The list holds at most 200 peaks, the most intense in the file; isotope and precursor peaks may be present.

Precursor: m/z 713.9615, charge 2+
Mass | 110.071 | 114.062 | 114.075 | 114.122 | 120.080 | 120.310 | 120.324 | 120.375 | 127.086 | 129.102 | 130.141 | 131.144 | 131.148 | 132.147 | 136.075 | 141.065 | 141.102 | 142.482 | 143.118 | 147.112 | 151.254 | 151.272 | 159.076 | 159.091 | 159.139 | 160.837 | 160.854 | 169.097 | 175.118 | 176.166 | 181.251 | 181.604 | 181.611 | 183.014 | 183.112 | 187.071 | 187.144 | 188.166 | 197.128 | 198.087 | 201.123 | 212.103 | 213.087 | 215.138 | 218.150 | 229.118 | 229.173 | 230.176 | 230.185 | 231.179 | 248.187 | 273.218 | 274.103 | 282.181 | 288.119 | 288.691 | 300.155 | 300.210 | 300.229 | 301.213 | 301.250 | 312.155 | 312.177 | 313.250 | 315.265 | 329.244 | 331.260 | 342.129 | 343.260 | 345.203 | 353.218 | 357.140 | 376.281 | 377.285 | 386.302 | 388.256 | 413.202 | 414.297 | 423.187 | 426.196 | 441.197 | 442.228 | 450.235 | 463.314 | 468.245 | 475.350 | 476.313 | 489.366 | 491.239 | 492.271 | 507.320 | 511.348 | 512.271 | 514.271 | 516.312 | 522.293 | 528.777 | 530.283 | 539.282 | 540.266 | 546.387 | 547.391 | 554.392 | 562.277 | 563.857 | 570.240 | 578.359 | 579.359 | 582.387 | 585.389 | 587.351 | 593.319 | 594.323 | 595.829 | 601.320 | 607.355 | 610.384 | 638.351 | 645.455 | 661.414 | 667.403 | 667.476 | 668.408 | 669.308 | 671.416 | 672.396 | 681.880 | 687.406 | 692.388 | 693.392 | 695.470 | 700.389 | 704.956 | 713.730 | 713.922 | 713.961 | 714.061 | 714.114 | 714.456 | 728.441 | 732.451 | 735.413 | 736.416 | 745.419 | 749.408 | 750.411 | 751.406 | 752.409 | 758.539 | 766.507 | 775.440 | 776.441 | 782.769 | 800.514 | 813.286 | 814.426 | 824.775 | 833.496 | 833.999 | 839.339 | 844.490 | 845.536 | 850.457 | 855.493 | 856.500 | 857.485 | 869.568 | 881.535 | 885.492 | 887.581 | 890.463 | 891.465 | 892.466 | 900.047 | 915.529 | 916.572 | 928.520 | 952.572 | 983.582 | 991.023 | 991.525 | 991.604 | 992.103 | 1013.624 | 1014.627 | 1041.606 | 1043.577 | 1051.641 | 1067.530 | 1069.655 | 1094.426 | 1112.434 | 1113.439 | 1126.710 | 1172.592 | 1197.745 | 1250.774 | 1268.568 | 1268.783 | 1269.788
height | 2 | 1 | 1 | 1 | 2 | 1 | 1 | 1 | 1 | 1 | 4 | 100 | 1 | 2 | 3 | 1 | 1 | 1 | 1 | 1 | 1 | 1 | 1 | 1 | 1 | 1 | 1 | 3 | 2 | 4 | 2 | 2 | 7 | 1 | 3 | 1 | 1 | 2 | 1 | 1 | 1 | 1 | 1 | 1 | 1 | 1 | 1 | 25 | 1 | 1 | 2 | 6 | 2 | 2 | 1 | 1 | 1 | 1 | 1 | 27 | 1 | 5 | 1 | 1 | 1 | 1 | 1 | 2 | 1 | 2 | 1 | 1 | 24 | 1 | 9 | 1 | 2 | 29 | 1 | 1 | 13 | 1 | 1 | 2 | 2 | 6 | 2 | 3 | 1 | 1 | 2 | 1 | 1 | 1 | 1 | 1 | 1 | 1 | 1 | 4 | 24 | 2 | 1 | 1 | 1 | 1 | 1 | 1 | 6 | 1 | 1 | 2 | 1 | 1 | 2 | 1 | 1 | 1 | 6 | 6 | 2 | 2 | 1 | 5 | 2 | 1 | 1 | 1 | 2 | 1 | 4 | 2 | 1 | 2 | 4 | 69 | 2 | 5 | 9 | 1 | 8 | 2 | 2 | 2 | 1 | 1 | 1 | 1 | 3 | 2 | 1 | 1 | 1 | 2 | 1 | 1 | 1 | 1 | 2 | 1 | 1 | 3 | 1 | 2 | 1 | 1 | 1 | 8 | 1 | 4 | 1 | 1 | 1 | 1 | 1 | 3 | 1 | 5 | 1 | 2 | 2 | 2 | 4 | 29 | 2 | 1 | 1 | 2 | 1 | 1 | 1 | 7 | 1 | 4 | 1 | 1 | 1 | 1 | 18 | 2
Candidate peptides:
#1 (tmt)-ALPAIADAVK(tmt) (0.99)
Mods: a TMT 6/10/11-plex tag on the N-terminus and a TMT 6/10/11-plex tag on K10; Calculated monoisotopic mass: 1425.8961 Da; Mass error: +8.6 ppm; Organism: Escherichia coli; Neutral mass: 1425.908 Da; Residues the ladder does not order: none
Explained peaks: 376.281 y1+, 475.350 y2+, 546.387 y3+, 661.414 y4+, 732.451 y5+, 845.536 y6+, 916.572 y7+, 1013.624 y8+, 507.320 y8++, 1126.710 y9+, 563.857 y9++, 301.213 b1+, 414.297 b2+, 511.348 b3+, 582.387 b4+, 695.470 b5+, 766.507 b6+, 881.535 b7+, 952.572 b8+, 1051.641 b9+, 273.218 a1+, 386.302 a2+, 554.392 a4+, 667.476 a5+, 704.956 precursor-H2O++, 713.961 precursor++, 141.102 int PA-CO, 159.076 int AD-CO, 169.097 int PA, 187.071 int AD, 282.181 int LPA, 353.218 int PAIA, 130.141 reporter, 131.144 reporter, 131.148 reporter, 132.147 reporter M+1, 377.285 y1+ M+1, 547.391 y3+ M+1, 1014.627 y8+ M+1

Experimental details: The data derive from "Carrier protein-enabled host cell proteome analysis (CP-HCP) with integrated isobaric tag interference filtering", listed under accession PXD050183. Sample: Escherichia coli. The study tests how a high-abundance recombinant protein (BSA) interferes with quantification of E. coli host cell proteins in TMT-multiplexed carrier-proteome experiments. It compares MS2 and MS3 (SPS with real-time search) acquisition methods and introduces an interference detection channel to flag co-isolation and co-fragmentation. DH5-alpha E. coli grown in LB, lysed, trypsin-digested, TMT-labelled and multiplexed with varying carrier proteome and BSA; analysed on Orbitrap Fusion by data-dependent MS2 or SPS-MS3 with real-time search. The protease used was trypsin. Instrument = Orbitrap Fusion; fragmentation = HCD.